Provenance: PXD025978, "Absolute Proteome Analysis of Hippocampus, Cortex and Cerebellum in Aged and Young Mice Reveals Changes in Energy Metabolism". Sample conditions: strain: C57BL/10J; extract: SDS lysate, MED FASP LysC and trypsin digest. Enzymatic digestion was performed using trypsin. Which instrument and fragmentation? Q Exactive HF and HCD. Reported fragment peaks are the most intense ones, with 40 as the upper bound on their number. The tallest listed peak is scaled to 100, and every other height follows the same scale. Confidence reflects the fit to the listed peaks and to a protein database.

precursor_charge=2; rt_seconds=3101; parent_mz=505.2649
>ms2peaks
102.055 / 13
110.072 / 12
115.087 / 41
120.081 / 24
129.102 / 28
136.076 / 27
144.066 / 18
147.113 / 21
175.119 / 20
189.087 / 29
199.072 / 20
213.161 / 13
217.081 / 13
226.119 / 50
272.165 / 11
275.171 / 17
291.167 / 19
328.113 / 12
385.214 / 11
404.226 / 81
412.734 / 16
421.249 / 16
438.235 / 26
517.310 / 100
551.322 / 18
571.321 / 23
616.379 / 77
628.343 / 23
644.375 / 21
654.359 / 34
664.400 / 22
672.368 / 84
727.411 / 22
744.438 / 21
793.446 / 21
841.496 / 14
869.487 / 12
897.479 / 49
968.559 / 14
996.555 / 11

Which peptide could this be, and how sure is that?
DTELIYGAK (high)

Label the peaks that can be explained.
102.055 immonium E, 129.102 y1-H2O, 136.076 immonium Y, 147.113 y1, 189.087 a2, 199.072 b2-H2O, 217.081 b2, 275.171 y3, 328.113 b3-H2O, 438.235 y4, 551.322 y5, 664.400 y6, 793.446 y7
Probable co-eluting peptide: TARELTPQVISAAR, charge 3, m/z 504.96; its peaks: 175.119 y1, 404.226 y4, 517.310 y5, 571.321 b5, 616.379 y6, 672.368 b6, 744.438 y7, 897.479 b8